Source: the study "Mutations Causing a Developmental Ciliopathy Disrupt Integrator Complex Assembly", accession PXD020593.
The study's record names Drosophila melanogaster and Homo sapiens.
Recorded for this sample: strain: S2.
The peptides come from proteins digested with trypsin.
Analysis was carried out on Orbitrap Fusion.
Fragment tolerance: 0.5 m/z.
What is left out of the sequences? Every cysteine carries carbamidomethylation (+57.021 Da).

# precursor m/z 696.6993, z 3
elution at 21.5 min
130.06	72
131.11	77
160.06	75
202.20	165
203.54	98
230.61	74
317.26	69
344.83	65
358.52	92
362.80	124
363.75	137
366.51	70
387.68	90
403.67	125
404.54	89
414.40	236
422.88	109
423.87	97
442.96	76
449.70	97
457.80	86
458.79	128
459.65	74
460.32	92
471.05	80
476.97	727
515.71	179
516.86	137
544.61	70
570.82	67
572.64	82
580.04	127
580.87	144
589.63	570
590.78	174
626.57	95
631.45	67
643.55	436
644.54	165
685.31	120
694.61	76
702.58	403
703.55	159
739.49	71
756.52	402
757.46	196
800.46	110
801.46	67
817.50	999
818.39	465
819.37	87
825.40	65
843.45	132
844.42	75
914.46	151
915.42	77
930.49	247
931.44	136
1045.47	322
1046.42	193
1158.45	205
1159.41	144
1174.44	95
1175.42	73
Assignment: TGKVEQISAEDIDLINSQK
Match confidence: 99%
PTMs: none
Precursor error: +0.7 ppm
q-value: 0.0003
Protein match: FACT complex subunit Ssrp1 (Ssrp, Q05344)
Taxon: Drosophila melanogaster
Measured neutral mass: 2087.076 Da
Order not fixed by the main ion series: T1-Q6, I15-K19
Peak annotations: y1-NH3 130.06 | a2 131.11 | b9 2+ 457.80 | b11-H2O 2+ 570.82 | b11 2+ 580.04 | y5 589.63 | y5 isotope 590.78 | b6 643.55 | b6 isotope 644.54 | y6 702.58 | y6 isotope 703.55 | b7-NH3 739.49 | b7 756.52 | b7 isotope 757.46 | y7-NH3 800.46 | y7-NH3 isotope 801.46 | y7 817.50 | y7 isotope 818.39 | b8-H2O 825.40 | b8 843.45 | b8 isotope 844.42 | b9 914.46 | b9 isotope 915.42 | y8 930.49 | y8 isotope 931.44 | y9 1045.47 | y9 isotope 1046.42 | b11 1158.45 | b11 isotope 1159.41